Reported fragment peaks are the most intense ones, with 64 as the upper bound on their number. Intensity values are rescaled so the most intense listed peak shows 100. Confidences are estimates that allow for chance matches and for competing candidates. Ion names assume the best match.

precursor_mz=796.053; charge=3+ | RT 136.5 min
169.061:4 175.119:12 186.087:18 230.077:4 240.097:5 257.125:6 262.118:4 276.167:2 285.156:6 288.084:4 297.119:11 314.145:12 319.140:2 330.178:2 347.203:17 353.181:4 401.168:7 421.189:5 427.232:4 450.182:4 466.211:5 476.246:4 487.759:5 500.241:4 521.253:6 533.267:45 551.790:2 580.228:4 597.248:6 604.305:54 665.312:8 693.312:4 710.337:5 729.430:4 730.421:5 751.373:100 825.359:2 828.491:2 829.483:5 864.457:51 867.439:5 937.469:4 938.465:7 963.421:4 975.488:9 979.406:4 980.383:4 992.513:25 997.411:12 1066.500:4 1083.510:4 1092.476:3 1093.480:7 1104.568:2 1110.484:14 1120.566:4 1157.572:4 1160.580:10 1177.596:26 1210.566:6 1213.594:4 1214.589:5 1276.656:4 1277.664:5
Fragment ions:
175.12,y1
186.09,internal GQ
257.13,internal QQ
262.12,internal FN
276.17,y2
285.16,internal VGQ
288.08,internal DDG
314.15,internal GQQ
319.14,internal GFN
330.18,y3-17
347.20,y3
401.17,internal IDDG
427.23,internal GQQL
450.18,internal GFNM
466.21,b4
476.25,y4
487.76,y9-18^2+
533.27,y5
551.79,y10-18^2+
597.25,b5
604.31,y6
693.31,b6-17
710.34,b6
751.37,y7
825.36,b7
864.46,y8
975.49,y9-17
979.41,b9-18
980.38,b9-17
992.51,y9
997.41,b9
1092.48,b10-18
1110.48,b10
1120.57,y10
1177.60,y11
1276.66,y12
1277.66,y12 isotope
First choice: FGFNMIDDGLVGQQLFAGEATR (near certain, 99%)
PTMs: none
Explained intensity: 79%
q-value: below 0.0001
Protein: 1,4-dihydroxy-2-naphthoyl-CoA synthase (menB, A0A150WP56)
Precursor neutral mass: 2385.137 Da

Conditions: Experimental condition: organism: Bdellovibrio bacteriovorus; material: cells; extract: whole cell extract; method: Q Exactive, HCD, 120 min gradient. Cleaved with trypsin. Ions fragmented via HCD.